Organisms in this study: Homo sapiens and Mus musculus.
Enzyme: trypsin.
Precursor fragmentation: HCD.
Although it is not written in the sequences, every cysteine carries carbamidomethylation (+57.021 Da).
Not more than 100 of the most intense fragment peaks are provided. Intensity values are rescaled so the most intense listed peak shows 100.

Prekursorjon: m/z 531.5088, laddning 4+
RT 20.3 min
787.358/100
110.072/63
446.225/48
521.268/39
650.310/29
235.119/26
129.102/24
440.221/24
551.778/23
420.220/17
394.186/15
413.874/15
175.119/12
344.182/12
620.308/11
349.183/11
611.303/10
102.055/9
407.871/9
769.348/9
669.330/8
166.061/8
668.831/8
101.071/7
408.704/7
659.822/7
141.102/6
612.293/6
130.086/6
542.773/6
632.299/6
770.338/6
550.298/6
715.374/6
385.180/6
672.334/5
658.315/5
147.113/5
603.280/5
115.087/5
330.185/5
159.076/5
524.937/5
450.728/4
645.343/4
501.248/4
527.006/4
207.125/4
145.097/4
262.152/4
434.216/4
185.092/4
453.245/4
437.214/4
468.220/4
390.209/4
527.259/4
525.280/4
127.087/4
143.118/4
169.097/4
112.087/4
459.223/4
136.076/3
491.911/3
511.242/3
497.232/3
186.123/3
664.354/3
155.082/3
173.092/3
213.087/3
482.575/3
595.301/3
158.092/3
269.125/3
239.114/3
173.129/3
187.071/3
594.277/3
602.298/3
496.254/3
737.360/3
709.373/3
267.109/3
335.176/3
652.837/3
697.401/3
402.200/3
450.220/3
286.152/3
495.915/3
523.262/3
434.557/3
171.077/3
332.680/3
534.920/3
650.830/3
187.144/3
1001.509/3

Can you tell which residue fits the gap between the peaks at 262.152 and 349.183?
The gap amounts to 87.031; the matching residue is serine (S) at residue mass 87.032.

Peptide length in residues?
Residues: 18.

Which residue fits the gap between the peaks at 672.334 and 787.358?
A gap of 115.024 fits aspartate (D), residue mass 115.027.

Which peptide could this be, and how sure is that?
ERKEEDPHTTLHETASSR (99%)

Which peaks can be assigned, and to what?
- b6, 787.358
- immonium H, 110.072
- b11+++, 446.225
- y5, 521.268
- y6, 650.310
- internal PH, 235.119
- y10++, 551.778
- y4, 420.220
- b6++, 394.186
- y11+++, 413.874
- y1, 175.119
- y11++, 620.308
- y3, 349.183
- y11-H2O++, 611.303
- a1, 102.055
- b6-H2O, 769.348
- b11++ iso1, 669.330
- b11++, 668.831
- b11-H2O++, 659.822
- b10++, 612.293
- y10-H2O++, 542.773
- y6-H2O, 632.299
- b6-NH3, 770.338
- internal PHTTL, 550.298
- b6-H2O++, 385.180
- b5, 672.334
- b10-H2O++, 603.280
- internal AS, 159.076
- y8++, 450.728
- y9++, 501.248
- precursor-H2O++++, 527.006
- internal PH-CO, 207.125
- internal TA-CO, 145.097
- y2, 262.152
- internal DP-CO, 185.092
- internal HTTL, 453.245
- internal PHTT, 437.214
- precursor-NH3++++, 527.259
- b4-H2O, 525.280
- immonium R-NH3, 112.087
- b12+++, 491.911
- b8++, 511.242
- internal TA-H2O, 155.082
- internal TA, 173.092
- internal DP, 213.087
- y1-NH3, 158.092
- b2-NH3, 269.125
- internal HT, 239.114
- b12++, 737.360
- internal HE, 267.109
- b2, 286.152
- b13+++, 534.920
- y9, 1001.509